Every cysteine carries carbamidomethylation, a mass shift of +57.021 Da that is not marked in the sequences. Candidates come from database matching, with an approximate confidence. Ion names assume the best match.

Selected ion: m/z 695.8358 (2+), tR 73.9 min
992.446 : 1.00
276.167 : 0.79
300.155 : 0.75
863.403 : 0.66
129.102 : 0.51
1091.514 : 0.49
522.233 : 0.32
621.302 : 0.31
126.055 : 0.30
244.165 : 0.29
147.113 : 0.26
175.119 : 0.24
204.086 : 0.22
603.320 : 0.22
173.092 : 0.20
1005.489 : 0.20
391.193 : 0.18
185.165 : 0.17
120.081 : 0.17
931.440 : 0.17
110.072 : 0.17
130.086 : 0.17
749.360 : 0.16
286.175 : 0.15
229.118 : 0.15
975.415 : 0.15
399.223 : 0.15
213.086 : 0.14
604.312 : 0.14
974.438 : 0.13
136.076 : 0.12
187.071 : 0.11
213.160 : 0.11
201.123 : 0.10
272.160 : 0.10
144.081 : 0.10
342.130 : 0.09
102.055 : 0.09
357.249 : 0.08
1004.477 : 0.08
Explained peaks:
y(1) +R 175.12
y(2) +T 276.17
y(3) +D 391.19
y(4) +M 522.23
y(5) +V 621.30
y(6) +Q 749.36
y(7) +N 863.40
y(8) +E 992.45
y(9) +V 1091.51
b(2) +AD 187.07
b(3) +I 300.16
b(4) +V 399.22
y(8)-H2O 974.44
y(8)-NH3 975.42
a(3) 272.16
int IV-CO 185.17
int DI-CO 201.12
int IV 213.16
int DI 229.12
imm(E) 102.06
Leading candidate: ADIVENQVMDTR (confidence 0.99)
Mods: none
Error: +0.9 ppm
Backbone bonds with an ion: 10 of 11
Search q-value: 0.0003
Protein: Glutathione S-transferase Mu 1 (Gstm1, P10649)
Protein positions: 97-108
Species: Mus musculus
Observed mass: 1389.657 Da
Order not shown by the fragments: A1-D2

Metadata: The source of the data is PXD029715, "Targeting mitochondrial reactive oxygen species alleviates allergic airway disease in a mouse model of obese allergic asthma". The study's record names Bos taurus and Mus musculus. The study tests whether targeting mitochondrial reactive oxygen species with MitoQuinone alleviates house dust mite induced allergic airway disease in lean (low-fat diet) and obese (high-fat diet) mice. Lung lysates were enriched for cysteine-sulfenylated proteins to profile the airway oxidome across the PBS, HDM and HDM plus MitoQ groups in each diet. The sample: material: lung tissue; extract: DCP-Bio1 pull-down of cysteine-sulfenylated proteins. The digestion used trypsin. Instrument of acquisition: Q Exactive Plus.